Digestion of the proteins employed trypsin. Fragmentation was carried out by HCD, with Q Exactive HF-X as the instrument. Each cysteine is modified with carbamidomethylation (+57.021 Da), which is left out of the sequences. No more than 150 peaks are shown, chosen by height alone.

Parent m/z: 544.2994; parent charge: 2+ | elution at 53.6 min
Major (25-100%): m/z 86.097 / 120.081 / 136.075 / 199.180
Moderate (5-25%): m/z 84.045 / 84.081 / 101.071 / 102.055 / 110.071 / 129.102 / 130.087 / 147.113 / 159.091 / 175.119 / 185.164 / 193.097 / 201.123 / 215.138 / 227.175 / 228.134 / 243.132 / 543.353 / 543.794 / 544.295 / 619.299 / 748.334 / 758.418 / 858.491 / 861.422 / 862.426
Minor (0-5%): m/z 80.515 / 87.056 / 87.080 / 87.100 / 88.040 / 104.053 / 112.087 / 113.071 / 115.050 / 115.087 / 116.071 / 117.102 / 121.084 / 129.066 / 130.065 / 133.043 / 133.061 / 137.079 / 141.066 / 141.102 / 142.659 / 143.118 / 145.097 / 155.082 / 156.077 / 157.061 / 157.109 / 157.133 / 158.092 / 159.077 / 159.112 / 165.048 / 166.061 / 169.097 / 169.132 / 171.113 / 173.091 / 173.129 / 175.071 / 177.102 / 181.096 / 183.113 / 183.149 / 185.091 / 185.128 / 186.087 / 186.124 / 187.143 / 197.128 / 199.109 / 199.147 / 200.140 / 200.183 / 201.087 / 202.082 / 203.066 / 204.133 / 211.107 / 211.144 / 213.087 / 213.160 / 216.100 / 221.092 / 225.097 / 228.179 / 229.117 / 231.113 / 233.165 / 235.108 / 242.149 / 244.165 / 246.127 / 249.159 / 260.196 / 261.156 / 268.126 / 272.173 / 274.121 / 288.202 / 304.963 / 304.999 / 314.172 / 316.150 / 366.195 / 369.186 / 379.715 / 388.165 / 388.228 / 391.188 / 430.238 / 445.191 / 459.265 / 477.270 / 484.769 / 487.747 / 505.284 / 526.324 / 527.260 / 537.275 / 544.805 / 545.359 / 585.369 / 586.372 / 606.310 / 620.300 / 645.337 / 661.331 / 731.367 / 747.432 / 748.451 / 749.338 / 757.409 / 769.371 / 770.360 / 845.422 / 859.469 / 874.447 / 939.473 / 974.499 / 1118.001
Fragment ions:
* 86.097 = L/I immonium
* 199.180 = a2
* 227.175 = b2
* 175.119 = y1
* 861.422 = y7
* 748.334 = y6
* 544.295 = precursor++
* 619.299 = y5
* 84.045 = E-H2O immonium
* 862.426 = y7 isotope
* 102.055 = E immonium
* 87.056 = N immonium
* 200.183 = a2 isotope
* 974.499 = y8
* 87.100 = L/I immonium isotope
* 749.338 = y6 isotope
* 228.179 = b2 isotope
* 112.087 = R-NH3 immonium
* 133.043 = C(cam) immonium
* 459.265 = y4
* 620.300 = y5 isotope
* 158.092 = y1-NH3
* 388.228 = y3
* 157.109 = y1-H2O
Leading candidate: LLLECANVR 95%
Modifications: only the fixed ones
Explained intensity: 39%
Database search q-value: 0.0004
Precursor neutral mass: 1086.584 Da